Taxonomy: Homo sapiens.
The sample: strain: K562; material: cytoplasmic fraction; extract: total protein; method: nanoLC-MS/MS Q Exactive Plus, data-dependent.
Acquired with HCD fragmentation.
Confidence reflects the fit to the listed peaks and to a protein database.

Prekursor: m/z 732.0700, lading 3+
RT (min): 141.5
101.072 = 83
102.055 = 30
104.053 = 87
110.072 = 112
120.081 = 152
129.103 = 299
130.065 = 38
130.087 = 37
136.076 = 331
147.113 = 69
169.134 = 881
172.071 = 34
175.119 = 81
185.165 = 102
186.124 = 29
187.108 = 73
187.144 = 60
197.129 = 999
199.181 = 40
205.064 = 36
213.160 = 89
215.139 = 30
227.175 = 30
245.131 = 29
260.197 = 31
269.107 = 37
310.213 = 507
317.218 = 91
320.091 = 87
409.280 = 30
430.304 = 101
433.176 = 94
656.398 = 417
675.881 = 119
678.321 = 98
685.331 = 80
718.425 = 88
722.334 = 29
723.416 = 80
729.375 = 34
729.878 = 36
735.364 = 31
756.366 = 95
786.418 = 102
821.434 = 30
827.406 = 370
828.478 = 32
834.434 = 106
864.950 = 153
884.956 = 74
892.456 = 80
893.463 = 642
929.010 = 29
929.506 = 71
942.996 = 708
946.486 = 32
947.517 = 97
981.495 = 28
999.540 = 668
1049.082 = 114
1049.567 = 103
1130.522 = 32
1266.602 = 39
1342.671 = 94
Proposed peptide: PVIVGSALC[+57.0215]ALEGRDPELGLK (confidence 0.99)
PTMs: carbamidomethylation on C9; Precursor error: +2.5 ppm; Explained intensity: 65%; Species: Homo sapiens; Precursor neutral mass: 2193.188 Da; Residues the ladder does not order: A7-L8, C9-D15, P16-E17
Peak identities: 147.113 = y1; 260.197 = y2; 317.218 = y3; 430.304 = y4; 656.398 = y6; 729.375 = y13(2+); 821.434 = y15(2+); 864.950 = y16(2+); 893.463 = y17(2+); 942.996 = y18(2+); 999.540 = y19(2+); 1049.082 = y20(2+); 197.129 = b2; 310.213 = b3; 409.280 = b4; 129.103 = y1-18; 130.087 = y1-17; 884.956 = y17-17(2+); 169.134 = a2; 185.165 = int(VI-28); 213.160 = int(VI); 102.055 = E immonium; 729.878 = y13(2+) 13C